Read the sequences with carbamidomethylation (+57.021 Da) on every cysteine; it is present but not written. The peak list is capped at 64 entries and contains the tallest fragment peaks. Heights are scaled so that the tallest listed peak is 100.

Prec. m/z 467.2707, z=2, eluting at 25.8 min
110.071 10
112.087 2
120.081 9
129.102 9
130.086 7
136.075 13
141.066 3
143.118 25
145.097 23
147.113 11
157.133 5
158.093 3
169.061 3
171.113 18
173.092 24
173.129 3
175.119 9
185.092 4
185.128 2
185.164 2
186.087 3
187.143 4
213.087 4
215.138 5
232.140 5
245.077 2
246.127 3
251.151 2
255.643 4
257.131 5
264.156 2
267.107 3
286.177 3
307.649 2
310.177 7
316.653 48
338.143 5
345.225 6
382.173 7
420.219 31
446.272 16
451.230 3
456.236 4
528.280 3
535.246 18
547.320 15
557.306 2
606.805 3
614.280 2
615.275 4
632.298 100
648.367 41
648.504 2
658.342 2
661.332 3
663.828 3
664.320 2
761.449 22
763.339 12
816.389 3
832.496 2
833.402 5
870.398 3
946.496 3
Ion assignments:
mz,ion
175.119,y1 +R
446.272,y4 +ASI
547.320,y5 +T
648.367,y6 +T
761.449,y7 +I
832.496,y8 +A
173.092,b2 +TA
286.177,b3 +I
158.093,y1-NH3
145.097,a2
112.087,immonium R-NH3
Proposed sequence: TAITTASIR - firm, 99%
Modified residues: none | Molecular formula: C39H72N12O14 | Theoretical neutral mass: 932.5291 Da | Matched intensity: 27% | Cleavages seen: 6 of 8 | Measured neutral mass: 932.527 Da | Order not fixed by the main ion series: A6-I8

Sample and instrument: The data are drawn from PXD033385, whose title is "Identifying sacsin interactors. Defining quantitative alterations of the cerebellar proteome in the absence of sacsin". The study's record names Homo sapiens and Mus musculus. Recorded for this sample: strain: C57BL/6; material: cerebellum; genotype: Sacs knockout; extract: whole tissue lysate (8 M urea); method: Orbitrap Exploris 480. Peptides were produced with trypsin as the protease. Fragmentation by HCD.